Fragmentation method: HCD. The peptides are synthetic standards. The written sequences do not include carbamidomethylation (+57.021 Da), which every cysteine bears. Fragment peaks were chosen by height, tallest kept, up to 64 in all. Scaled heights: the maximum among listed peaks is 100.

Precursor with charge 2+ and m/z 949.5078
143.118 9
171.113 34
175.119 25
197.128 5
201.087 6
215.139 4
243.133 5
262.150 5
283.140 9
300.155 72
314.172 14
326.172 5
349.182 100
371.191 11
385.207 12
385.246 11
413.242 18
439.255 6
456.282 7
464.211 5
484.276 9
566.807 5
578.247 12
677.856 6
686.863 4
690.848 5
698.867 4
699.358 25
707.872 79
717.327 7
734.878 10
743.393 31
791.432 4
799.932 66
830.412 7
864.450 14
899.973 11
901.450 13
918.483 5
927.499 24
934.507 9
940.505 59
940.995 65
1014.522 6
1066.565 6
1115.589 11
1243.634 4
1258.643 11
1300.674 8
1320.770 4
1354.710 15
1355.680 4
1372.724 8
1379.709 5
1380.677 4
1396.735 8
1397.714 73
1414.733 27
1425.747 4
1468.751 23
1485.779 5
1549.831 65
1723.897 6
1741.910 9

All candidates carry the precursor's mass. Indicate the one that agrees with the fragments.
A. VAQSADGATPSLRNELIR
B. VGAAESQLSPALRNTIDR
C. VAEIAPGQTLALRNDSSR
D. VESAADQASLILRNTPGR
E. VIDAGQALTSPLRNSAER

The peptide is VAEIAPGQTLALRNDSSR (C). Tally of matched b and y ions: 5 for A, 4 for B, 21 for C, 6 for D and 3 for E.

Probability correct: 0.99
Annotated peaks:
y3 349.182
y13²⁺ 707.872
y13-NH3 1397.714
b3 300.155
y15²⁺ 799.932
precursor-NH3²⁺ 940.995
b15 1549.831
precursor-H2O²⁺ 940.505
b2 171.113
y14²⁺ 743.393
y13 1414.733
y13-NH3²⁺ 699.358
y1 175.119
y14-NH3 1468.751
b4 413.242
y16²⁺ 864.450
internal AEI 314.172
y8-NH3 901.450
y5 578.247
internal AEIA 385.207
a4 385.246
y10-NH3 1115.589
y17²⁺ 899.973
y14-NH3²⁺ 734.878
b5 484.276
a2 143.118
internal PGQ 283.140
y13-H2O 1396.735
y7-NH3 830.412
a5 456.282
y6-NH3 717.327
internal AE 201.087
b17 1723.897
internal TL-H2O 197.128
internal EI 243.133
y14 1485.779
y2 262.150
y8 918.483
y10²⁺ 566.807
y4 464.211
b13 1320.770
y13-H2O²⁺ 698.867
internal TL 215.139
y11-NH3 1243.634